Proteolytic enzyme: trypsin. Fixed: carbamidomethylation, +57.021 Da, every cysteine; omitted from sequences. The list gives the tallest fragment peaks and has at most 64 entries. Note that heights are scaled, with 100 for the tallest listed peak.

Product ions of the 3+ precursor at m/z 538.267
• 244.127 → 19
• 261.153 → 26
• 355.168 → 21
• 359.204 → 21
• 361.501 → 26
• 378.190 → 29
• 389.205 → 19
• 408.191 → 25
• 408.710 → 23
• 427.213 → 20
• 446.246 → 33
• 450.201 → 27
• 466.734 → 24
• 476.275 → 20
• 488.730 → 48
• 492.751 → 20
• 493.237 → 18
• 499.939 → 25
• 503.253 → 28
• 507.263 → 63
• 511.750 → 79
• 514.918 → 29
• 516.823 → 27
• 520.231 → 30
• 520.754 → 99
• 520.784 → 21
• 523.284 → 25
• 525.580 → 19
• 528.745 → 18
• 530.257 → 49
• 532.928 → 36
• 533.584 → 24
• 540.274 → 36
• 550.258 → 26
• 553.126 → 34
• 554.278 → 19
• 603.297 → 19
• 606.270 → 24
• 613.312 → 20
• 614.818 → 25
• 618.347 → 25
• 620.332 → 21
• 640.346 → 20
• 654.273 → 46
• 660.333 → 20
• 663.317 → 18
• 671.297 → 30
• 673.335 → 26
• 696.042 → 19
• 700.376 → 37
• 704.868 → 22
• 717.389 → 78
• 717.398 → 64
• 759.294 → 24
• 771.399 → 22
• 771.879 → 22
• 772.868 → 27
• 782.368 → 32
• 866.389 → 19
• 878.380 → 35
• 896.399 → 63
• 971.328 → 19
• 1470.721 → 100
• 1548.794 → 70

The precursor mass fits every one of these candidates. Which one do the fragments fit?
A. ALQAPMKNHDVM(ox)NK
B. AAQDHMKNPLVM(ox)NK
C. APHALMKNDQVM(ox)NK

Answer: B
How many b and y ions match? 4 for A, 11 for B and 4 for C.

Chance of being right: 0.99
Peak identities:
y2	261.153
y3	408.191
y4	507.263
y5	620.332
y6	717.398
y6²⁺	359.204
y12	1470.721
b6	654.273
b7	782.368
b8	896.399
b11²⁺	603.297
y2-NH3	244.127
y6-NH3	700.376
y11-NH3²⁺	663.317
b8-H2O	878.380